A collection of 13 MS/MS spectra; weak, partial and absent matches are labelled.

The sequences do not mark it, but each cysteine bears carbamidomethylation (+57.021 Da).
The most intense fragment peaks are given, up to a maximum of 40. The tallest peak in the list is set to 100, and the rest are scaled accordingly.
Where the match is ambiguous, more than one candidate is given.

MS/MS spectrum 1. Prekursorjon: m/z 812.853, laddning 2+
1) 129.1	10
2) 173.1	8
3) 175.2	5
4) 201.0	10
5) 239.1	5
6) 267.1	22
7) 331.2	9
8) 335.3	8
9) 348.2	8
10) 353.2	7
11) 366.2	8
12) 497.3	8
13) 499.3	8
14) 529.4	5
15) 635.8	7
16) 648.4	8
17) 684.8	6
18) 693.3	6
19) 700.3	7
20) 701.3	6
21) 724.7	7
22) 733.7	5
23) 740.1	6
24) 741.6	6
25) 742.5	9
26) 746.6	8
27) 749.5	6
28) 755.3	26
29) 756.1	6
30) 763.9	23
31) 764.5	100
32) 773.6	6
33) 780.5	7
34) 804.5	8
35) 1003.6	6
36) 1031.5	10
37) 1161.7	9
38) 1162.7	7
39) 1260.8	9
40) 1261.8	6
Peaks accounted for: nothing assigned
Rank 1: none found
Precursor neutral mass: 1623.691 Da

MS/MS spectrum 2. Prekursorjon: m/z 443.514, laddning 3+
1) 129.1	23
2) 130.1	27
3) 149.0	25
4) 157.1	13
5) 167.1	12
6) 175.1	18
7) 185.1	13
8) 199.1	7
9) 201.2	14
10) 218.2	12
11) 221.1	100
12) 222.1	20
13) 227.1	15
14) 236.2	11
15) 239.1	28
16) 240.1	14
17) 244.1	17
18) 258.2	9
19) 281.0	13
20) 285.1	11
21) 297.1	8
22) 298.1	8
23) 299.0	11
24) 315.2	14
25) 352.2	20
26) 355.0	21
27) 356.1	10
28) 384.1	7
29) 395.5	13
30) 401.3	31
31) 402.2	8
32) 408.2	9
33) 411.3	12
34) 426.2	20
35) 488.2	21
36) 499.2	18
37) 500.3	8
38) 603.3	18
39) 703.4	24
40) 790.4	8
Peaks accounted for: 157.1: y1-H2O or b3-H3PO4(2+); 175.1: y1; 201.2: y3(2+); 227.1: b2-NH3; 244.1: b2; 384.1: y3-NH3; 401.3: y3; 402.2: y3 isotope; 488.2: y4; 499.2: b4-H3PO4; 500.3: b4-H3PO4 isotope; 603.3: y5
Rank 1: SRS[+79.9663]WEDSPER (prob. 65%) / S[+79.9663]RSWEDSPER (prob. 35%)
These differ only in where the modification sits.
Protein match: Tight junction protein 2 (TJP2, Q9UDY2)
Species: Homo sapiens
Precursor neutral mass: 1327.520 Da

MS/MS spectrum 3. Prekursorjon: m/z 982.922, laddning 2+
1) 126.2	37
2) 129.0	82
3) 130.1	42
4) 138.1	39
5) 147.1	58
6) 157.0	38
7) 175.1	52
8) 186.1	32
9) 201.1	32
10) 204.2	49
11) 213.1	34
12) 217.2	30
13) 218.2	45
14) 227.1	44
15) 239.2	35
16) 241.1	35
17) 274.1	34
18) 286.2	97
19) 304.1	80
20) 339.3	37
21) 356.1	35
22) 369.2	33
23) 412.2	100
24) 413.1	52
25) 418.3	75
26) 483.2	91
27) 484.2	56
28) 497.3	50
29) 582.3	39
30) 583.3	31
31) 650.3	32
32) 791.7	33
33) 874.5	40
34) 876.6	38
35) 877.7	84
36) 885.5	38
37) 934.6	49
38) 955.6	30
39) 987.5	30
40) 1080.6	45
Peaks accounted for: nothing assigned
Rank 1: no peptide assigned
Precursor neutral mass: 1963.829 Da

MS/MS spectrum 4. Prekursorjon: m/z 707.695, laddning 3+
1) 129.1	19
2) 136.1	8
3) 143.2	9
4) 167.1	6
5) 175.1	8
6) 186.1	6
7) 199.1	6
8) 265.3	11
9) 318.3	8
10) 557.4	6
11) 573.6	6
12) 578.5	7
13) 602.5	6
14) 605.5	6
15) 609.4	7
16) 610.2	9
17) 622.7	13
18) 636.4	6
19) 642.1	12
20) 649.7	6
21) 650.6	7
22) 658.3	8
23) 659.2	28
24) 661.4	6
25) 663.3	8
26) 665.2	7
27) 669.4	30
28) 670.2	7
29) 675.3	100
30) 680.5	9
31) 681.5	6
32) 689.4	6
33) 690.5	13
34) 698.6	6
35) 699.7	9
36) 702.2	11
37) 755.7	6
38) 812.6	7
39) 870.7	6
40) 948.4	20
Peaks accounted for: 143.2: b3(2+); 175.1: y1; 186.1: b2; 265.3: y4(2+); 578.5: y11-H3PO4(2+); 605.5: b12(2+); 609.4: b6-NH3; 659.2: y18-H2O(3+); 665.2: y18(3+); 675.3: p-H3PO4(3+); 699.7: y13-H3PO4(2+); 812.6: y15-H3PO4(2+); 948.4: y18-H3PO4(2+)
Rank 1: KGVDLLLEGVQGESS[+79.9663]PTRR (prob. 80%) / KGVDLLLEGVQGES[+79.9663]SPTRR (prob. 15%)
These differ only in where the modification sits.
Protein match: Ribosomal protein S6 kinase delta-1 (RPS6KC1, Q96S38)
Species: Homo sapiens
Precursor neutral mass: 2120.063 Da

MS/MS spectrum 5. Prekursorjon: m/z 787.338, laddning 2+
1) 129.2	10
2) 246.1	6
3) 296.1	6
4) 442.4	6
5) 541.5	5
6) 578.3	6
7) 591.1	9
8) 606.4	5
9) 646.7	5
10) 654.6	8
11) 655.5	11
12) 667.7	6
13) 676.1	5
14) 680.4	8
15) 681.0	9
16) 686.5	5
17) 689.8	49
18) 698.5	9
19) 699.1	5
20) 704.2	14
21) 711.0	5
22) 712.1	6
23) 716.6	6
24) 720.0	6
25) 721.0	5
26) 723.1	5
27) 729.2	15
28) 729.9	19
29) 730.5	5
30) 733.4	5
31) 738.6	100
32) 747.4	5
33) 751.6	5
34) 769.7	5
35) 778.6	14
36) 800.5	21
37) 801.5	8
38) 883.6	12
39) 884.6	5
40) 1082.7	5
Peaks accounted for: 246.1: y2; 296.1: b3-H3PO4; 442.4: y8-H3PO4(2+); 591.1: y10(2+); 606.4: y11-H3PO4(2+); 655.5: y11(2+); 676.1: b6-H3PO4; 686.5: y6-NH3; 704.2: y12(2+); 738.6: p-H3PO4(2+); 778.6: p-H2O(2+); 800.5: y7; 801.5: y7 isotope; 883.6: y8-H3PO4; 884.6: y8-H3PO4 isotope; 1082.7: y10-H3PO4
Rank 1: S[+79.9663]PEAKT[+79.9663]PAKEEAR (prob. 98%)
Monoisotopic mass: 1572.6586 Da
Protein match: Neurofilament heavy polypeptide (NEFH, P12036)
Species: Homo sapiens
Precursor neutral mass: 1572.661 Da
Order not shown by the fragments: A4-T6, P7-E11, A12-R13

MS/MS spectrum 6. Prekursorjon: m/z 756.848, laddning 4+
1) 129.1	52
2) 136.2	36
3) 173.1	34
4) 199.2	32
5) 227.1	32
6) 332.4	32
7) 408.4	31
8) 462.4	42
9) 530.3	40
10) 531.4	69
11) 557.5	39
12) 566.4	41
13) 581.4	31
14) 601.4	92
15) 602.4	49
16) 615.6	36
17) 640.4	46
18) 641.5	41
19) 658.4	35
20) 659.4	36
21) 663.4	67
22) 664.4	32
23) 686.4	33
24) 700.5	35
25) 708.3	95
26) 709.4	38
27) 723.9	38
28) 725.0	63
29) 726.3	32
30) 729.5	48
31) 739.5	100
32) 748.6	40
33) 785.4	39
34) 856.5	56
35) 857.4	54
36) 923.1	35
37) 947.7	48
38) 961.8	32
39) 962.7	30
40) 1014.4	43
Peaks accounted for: nothing assigned
Rank 1: no reliable match
Precursor neutral mass: 3023.363 Da

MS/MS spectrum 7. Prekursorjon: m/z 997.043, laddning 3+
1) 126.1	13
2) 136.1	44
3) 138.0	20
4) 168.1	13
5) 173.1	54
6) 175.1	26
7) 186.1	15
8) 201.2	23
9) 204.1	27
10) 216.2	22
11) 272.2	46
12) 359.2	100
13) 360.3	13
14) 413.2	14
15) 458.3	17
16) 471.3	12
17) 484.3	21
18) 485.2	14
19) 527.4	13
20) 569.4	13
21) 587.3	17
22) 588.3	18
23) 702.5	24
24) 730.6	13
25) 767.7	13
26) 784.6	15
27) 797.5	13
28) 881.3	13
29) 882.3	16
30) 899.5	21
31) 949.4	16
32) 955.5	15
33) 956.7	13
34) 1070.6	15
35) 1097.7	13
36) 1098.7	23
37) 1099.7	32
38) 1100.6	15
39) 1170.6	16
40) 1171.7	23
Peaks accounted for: nothing assigned
Rank 1: unassigned
Precursor neutral mass: 2988.107 Da

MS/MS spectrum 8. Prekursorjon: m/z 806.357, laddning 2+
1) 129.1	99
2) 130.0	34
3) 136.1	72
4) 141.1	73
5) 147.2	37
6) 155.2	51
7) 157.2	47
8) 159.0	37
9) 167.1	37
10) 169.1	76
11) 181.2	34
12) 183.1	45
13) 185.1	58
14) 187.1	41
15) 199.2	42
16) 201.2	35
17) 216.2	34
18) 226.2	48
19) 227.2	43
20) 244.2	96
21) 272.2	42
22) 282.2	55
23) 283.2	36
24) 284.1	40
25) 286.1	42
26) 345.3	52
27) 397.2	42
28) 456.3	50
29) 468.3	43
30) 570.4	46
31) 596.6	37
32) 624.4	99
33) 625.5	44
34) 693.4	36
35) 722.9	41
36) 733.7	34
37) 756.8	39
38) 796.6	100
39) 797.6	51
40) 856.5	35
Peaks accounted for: nothing assigned
Rank 1: no confident match
Precursor neutral mass: 1610.699 Da

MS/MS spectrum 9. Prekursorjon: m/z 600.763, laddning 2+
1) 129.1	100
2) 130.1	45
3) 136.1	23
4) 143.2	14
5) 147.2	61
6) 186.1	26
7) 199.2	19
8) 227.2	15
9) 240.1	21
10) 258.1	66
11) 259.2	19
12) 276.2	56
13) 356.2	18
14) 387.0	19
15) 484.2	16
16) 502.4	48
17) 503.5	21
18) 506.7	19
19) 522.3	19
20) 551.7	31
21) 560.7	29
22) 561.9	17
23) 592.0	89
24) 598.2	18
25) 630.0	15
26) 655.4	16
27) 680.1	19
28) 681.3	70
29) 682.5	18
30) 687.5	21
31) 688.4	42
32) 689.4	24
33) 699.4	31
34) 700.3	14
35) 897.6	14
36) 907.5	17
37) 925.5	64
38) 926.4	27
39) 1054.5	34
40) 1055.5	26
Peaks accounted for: nothing assigned
Rank 1: unidentified
Precursor neutral mass: 1199.511 Da

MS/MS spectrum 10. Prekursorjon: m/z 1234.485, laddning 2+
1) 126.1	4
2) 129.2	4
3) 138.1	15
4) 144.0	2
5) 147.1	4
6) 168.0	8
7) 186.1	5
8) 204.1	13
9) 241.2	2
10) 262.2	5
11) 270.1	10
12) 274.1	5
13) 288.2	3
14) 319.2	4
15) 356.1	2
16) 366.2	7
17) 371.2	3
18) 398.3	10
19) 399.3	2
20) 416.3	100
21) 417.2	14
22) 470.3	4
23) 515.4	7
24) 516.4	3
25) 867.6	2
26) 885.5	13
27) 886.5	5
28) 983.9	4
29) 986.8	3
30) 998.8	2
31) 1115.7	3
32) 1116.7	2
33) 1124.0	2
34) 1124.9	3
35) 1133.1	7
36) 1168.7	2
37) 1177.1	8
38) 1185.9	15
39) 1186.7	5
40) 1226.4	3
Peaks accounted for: nothing assigned
Rank 1: unknown
Precursor neutral mass: 2466.955 Da

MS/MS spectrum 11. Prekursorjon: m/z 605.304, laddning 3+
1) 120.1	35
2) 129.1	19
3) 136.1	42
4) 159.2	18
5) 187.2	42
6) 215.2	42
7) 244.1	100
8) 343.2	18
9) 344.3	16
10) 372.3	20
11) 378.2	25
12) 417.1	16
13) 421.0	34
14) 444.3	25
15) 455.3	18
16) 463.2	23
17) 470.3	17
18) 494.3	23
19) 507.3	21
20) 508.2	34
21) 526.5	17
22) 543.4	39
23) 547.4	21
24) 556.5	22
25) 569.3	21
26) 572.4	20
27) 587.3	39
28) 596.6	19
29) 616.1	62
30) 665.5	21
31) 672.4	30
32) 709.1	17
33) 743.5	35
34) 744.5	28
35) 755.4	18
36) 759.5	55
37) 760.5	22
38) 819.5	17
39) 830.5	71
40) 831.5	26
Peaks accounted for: 120.1: immonium F; 129.1: y1-H2O; 187.2: a2; 215.2: b2; 244.1: y2; 343.2: y3; 444.3: y4; 463.2: b4; 543.4: y5; 587.3: b12-H3PO4(2+); 672.4: y6; 759.5: y7; 760.5: y7 isotope; 830.5: y8; 831.5: y8 isotope
Rank 1: ITFTPS[+79.9663]SGIASEVTVPK (prob. 45%) / ITFTPSS[+79.9663]GIASEVTVPK (prob. 40%) / ITFT[+79.9663]PSSGIASEVTVPK (prob. 15%)
These differ only in where the modification sits.
Protein match: Tenascin-R (TNR, Q92752)
Species: Homo sapiens
Precursor neutral mass: 1812.890 Da

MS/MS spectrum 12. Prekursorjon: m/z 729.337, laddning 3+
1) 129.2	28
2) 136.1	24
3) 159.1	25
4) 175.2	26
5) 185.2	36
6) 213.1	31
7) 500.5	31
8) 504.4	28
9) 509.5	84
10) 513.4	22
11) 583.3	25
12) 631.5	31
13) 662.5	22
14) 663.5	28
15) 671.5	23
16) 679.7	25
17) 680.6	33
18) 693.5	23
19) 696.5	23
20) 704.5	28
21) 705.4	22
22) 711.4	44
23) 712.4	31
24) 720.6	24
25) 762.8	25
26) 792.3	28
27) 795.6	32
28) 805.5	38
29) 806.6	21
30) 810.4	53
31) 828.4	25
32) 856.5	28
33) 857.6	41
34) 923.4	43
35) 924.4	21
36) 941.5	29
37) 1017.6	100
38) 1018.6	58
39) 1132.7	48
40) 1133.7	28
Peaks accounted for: 129.2: a1; 175.2: y1; 504.4: y4; 509.5: y9(2+); 704.5: y6; 805.5: y7; 806.6: y7 isotope; 810.4: b8-H2O; 828.4: b8; 941.5: b9; 1017.6: y9; 1018.6: y9 isotope; 1132.7: y10; 1133.7: y10 isotope
Rank 1: RGS[+79.9663]GDTSSLIDPDTSLSELR (prob. 40%) / RGSGDT[+79.9663]SSLIDPDTSLSELR (prob. 35%) / RGSGDTS[+79.9663]SLIDPDTSLSELR (prob. 15%) / other (prob. 10%)
These differ only in where the modification sits.
Protein match: Leucine-rich repeat flightless-interacting protein 2 (LRRFIP2, Q9Y608)
Species: Homo sapiens
Precursor neutral mass: 2184.989 Da

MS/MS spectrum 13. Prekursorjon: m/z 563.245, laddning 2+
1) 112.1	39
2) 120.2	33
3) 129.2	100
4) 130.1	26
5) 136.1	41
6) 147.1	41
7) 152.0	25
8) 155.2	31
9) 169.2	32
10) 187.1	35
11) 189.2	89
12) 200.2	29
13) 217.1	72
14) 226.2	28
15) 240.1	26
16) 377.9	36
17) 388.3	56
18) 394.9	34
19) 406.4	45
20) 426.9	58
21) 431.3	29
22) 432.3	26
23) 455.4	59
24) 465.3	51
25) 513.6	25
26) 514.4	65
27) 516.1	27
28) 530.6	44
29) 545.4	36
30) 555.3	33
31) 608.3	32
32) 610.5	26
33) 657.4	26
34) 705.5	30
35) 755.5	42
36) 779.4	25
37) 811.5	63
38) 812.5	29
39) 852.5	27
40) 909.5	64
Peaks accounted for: 129.2: y1-H2O; 147.1: y1; 189.2: a2; 217.1: b2; 388.3: y4; 406.4: y9-H3PO4(2+); 426.9: y8(2+); 455.4: y9(2+); 514.4: p-H3PO4(2+); 555.3: y5; 657.4: y7-H3PO4; 755.5: y7; 811.5: y9-H3PO4; 812.5: y9-H3PO4 isotope; 852.5: y8; 909.5: y9
Rank 1: SEGPSLS[+79.9663]PSGK (prob. 98%)
Monoisotopic mass: 1124.4751 Da
Protein match: Uncharacterized protein C17orf100 (C17orf100, A8MU93)
Species: Homo sapiens
Precursor neutral mass: 1124.475 Da
Order not shown by the fragments: S1-E2, S5-L6, P8-G10

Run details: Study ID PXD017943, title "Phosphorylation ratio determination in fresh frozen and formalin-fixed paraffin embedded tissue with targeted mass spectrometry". The material is from Homo sapiens. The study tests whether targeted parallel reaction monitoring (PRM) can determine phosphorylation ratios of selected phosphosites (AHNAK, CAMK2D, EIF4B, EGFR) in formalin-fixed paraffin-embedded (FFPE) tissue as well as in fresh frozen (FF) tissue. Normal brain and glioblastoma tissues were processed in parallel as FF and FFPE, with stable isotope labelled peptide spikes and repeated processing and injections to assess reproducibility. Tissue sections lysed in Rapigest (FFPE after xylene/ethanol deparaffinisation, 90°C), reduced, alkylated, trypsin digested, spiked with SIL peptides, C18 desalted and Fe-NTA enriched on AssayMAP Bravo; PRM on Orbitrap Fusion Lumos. Source instrument: Orbitrap Fusion Lumos. Fragment tolerance: 0.5 m/z.